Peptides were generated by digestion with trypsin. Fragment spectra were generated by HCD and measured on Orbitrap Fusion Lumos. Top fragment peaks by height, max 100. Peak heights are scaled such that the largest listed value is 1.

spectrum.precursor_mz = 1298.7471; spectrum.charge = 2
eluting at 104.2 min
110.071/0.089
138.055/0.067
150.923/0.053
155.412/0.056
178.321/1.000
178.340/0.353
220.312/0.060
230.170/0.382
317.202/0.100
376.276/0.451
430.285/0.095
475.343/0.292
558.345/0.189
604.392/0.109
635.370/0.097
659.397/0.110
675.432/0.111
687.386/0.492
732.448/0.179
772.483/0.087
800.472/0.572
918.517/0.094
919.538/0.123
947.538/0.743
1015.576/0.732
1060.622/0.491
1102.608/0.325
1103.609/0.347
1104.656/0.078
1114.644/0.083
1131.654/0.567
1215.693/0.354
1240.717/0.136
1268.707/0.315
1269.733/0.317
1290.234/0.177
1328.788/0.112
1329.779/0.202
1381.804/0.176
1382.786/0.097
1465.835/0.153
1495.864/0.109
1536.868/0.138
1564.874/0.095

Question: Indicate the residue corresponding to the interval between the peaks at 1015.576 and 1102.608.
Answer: That is a gap of 87.032, so it matches serine (S) (residue mass 87.032).

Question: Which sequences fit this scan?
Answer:
  (+229.16)-SLQELFLAHILSPWGAEVK(+229.16) (0.99)

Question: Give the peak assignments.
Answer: 376.276 y1, 475.343 y2, 604.392 y3, 732.448 y5, 918.517 y6, 1015.576 y7, 1102.608 y8, 1215.693 y9, 1328.788 y10, 1465.835 y11, 1536.868 y12, 317.202 b1, 430.285 b2, 558.345 b3, 687.386 b4, 800.472 b5, 947.538 b6, 1060.622 b7, 1131.654 b8, 1381.804 b10, 659.397 a4, 919.538 a6, 1290.234 precursor-NH3(2+), 110.071 Imm-H, 230.170 tag ion, 1103.609 y8+i

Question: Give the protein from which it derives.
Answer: Poly [ADP-ribose] polymerase 1 (PARP1, P09874), residues 468 to 486.

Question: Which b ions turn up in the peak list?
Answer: b1, b2, b3, b4, b5, b6, b7, b8 and b10.

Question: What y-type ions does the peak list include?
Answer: y1, y2, y3, y5, y6, y7, y8, y9, y10, y11 and y12.